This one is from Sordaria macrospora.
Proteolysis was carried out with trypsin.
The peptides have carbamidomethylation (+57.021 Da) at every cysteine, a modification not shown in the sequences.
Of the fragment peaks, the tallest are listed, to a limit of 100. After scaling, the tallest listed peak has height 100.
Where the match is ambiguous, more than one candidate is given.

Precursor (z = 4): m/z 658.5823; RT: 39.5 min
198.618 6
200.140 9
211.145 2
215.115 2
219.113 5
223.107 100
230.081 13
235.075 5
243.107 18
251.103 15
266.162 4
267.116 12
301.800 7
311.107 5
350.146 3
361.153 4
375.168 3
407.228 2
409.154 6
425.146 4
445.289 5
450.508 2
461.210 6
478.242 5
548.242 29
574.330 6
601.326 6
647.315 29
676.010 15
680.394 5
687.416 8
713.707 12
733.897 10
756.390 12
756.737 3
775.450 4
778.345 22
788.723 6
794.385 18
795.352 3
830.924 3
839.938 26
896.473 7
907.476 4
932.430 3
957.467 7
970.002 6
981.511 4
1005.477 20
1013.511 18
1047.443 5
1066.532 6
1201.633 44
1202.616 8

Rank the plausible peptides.
SYNGAISM(ox)LPDHKPCGTVLEAAKR
Confidence: 0.99

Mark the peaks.
internal-AK 200.14 | internal-LP 211.15 | a(2) 223.11 | internal-SM(ox) 235.08 | internal-NGA 243.11 | b(2) 251.10 | internal-HK 266.16 | internal-PDH 350.15 | y(4) 445.29 | internal-PDHK 478.24 | y(5) 574.33 | y(11)++ 601.33 | y(18)+++ 676.01 | y(6) 687.42 | y(19)+++ 713.71 | y(13)++ 733.90 | y(21)+++ 756.39 | y(15)-H2O++ 830.92 | y(15)++ 839.94 | y(16)++ 896.47 | y(17)++ 970.00 | y(18)-CH4SO++ 981.51 | y(18)++ 1013.51 | y(11) 1201.63

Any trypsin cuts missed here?
1 left uncut: after K23.